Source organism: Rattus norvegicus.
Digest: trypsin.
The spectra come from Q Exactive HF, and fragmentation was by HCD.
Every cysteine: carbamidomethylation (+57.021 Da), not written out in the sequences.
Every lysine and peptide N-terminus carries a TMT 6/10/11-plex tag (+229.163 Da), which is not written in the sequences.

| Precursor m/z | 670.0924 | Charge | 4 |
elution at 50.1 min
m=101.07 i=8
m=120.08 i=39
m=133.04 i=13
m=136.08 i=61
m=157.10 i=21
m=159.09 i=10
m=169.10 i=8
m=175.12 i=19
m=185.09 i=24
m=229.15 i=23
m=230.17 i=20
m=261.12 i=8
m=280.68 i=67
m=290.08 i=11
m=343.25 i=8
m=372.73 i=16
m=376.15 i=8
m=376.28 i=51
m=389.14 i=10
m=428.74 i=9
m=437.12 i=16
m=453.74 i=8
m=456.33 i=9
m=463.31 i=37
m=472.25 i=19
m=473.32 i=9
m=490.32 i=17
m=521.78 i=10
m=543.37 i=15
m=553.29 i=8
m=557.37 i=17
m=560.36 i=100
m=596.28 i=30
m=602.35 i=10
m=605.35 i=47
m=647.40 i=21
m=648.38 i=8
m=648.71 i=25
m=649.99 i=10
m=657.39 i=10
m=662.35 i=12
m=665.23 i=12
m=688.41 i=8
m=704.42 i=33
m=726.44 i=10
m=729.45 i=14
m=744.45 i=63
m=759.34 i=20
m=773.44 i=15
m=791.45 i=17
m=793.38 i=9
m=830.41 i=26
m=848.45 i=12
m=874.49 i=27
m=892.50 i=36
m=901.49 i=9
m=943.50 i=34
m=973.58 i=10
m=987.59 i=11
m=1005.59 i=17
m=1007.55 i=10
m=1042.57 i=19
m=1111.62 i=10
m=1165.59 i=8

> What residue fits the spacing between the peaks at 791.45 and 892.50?
The separation is 101.05, consistent with threonine (T) at residue mass 101.05.

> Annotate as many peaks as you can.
{"376.28": "y1", "463.31": "y2", "560.36": "y3", "280.68": "y3^2", "647.40": "y4", "744.45": "y5", "372.73": "y5^2", "490.32": "b2", "605.35": "b3", "704.42": "b4", "791.45": "b5", "892.50": "b6", "1005.59": "b7", "726.44": "y5-H2O", "553.29": "y8-H2O^2", "773.44": "b5-H2O", "874.49": "b6-H2O", "157.10": "internal PS-CO", "185.09": "internal PS", "261.12": "internal M[Oxidation]L", "290.08": "internal CE", "437.12": "internal CEM[Oxidation]", "120.08": "imm(F)", "133.04": "imm(C(cam))", "136.08": "imm(Y)", "230.17": "tag ion"}

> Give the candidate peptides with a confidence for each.
#1 FIDVSTLCEM[Oxidation]LDYTPSPSK [very high]